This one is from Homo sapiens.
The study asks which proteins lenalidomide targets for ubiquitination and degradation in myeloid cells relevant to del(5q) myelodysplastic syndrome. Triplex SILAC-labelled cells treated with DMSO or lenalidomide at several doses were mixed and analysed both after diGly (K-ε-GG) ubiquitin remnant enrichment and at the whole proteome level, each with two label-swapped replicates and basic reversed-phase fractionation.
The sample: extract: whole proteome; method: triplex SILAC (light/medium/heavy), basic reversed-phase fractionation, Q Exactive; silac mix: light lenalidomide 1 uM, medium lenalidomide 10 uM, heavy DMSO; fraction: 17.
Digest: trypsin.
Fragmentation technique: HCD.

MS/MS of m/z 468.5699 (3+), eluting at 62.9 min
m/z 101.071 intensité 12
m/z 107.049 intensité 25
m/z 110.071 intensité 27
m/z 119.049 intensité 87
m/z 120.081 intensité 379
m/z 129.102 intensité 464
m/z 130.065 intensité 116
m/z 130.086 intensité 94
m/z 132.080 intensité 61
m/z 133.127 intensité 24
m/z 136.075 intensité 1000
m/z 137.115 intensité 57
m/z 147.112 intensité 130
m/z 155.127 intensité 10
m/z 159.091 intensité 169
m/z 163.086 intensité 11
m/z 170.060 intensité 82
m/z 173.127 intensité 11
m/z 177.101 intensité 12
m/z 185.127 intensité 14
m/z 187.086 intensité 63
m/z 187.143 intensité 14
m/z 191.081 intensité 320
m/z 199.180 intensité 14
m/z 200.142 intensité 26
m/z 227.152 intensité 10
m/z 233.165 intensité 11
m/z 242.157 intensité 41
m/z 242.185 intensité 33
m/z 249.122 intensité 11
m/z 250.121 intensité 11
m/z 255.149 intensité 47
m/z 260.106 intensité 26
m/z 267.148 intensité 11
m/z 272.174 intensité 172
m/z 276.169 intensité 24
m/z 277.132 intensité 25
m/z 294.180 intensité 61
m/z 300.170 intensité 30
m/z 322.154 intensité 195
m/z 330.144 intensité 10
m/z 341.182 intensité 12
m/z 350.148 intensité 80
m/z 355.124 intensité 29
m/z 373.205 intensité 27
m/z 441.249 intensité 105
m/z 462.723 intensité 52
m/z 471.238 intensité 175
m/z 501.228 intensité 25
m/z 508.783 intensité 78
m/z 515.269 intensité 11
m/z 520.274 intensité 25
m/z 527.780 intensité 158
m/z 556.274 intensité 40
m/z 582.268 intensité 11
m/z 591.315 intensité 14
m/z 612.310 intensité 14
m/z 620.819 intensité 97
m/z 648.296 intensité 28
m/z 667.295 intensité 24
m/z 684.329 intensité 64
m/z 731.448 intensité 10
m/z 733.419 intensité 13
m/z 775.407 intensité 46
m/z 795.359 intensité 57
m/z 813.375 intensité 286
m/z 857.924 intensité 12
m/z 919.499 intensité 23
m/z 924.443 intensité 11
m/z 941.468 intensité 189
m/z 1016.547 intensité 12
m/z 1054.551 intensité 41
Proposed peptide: YWIKEQDFFK
Reliability: very strong, 99%
Also possible: none
Modifications: none; Calculated mass: 1402.6921 Da; Explained intensity: 73%; Bonds covered: 9 of 9; Taxon: Homo sapiens; Measured neutral mass: 1402.688 Da; Order taken from the database: none
What each peak is: 101.071 is Q immonium, 120.081 is F immonium, 129.102 is y1-H2O, 130.086 is y1-NH3, 136.075 is Y immonium, 147.112 is y1, 159.091 is W immonium, 242.185 is int. IK, 272.174 is int. WI-CO, 276.169 is y2-H2O, 294.180 is y2, 300.170 is int. WI, 322.154 is a2, 350.148 is b2, 441.249 is y3, 462.723 is y7-NH3++, 471.238 is y7++, 501.228 is int. KEQD, 527.780 is y8++, 556.274 is y4, 612.310 is y9-NH3++, 620.819 is y9++, 684.329 is y5, 795.359 is y6-H2O, 813.375 is y6, 924.443 is y7-NH3, 941.468 is y7, 1054.551 is y8